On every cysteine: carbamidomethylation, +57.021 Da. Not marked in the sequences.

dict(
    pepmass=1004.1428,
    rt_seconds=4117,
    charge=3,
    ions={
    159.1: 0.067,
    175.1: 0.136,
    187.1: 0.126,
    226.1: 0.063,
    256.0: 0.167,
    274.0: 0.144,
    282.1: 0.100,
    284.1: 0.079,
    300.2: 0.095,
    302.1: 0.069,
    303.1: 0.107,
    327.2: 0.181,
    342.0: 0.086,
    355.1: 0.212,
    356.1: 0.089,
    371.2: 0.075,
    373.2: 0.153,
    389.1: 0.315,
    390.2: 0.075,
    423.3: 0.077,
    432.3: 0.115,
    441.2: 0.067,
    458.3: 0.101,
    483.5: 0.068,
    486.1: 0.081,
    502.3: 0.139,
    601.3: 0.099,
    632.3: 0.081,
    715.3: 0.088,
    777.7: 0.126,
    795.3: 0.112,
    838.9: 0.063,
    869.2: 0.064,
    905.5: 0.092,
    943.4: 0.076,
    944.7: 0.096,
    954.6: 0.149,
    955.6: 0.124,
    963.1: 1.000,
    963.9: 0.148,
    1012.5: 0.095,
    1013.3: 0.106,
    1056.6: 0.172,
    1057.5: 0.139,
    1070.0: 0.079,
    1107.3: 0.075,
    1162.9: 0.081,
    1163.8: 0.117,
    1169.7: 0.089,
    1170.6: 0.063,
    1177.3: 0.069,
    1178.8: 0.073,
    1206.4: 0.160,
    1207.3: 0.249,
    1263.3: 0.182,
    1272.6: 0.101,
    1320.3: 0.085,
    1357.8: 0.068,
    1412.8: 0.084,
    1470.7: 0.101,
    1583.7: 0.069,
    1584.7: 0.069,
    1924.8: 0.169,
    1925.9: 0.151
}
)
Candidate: ADSVILSWDVPEDNGGGEITCYSIEKR
Match probability: 99%
Formula: C129H200N34O47S; Monoisotopic mass: 3009.4026 Da; Matched intensity: 56%; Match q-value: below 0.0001; Neutral mass: 3009.407 Da; Stretches of unproven order: P11-D13, N14-E18, T20-C21, S23-I24
Peaks accounted for: 175.1 -> y1, 187.1 -> b2, 256.0 -> b3-H2O, 274.0 -> b3, 300.2 -> b6^2+, 303.1 -> y2, 355.1 -> b4-H2O, 373.2 -> b4, 432.3 -> y3, 458.3 -> a5, 486.1 -> b5, 632.3 -> y5, 795.3 -> y6, 905.5 -> y16-H2O^2+, 963.1 -> y17^2+, 1012.5 -> y18^2+, 1056.6 -> y8, 1057.5 -> y8 iso1, 1070.0 -> y19^2+, 1162.9 -> y20^2+, 1169.7 -> y9, 1170.6 -> y9 iso1, 1206.4 -> y21^2+, 1263.3 -> y22^2+, 1412.8 -> y12 or y25^2+, 1470.7 -> y26^2+, 1583.7 -> y14, 1584.7 -> y14 iso1, 1924.8 -> y17, 1925.9 -> y17 iso1

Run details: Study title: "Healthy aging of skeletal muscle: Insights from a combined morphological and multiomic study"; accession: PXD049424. Sampled organism(s): Homo sapiens. Sample details: material: skeletal muscle biopsy; clinical group: healthy (no neuromuscular disorder); extract: whole tissue protein lysate, tryptic digest. Proteolysis: trypsin. Fragmentation: HCD; instrument: Orbitrap Fusion Lumos. Fragment m/z values are accurate only to about 0.5.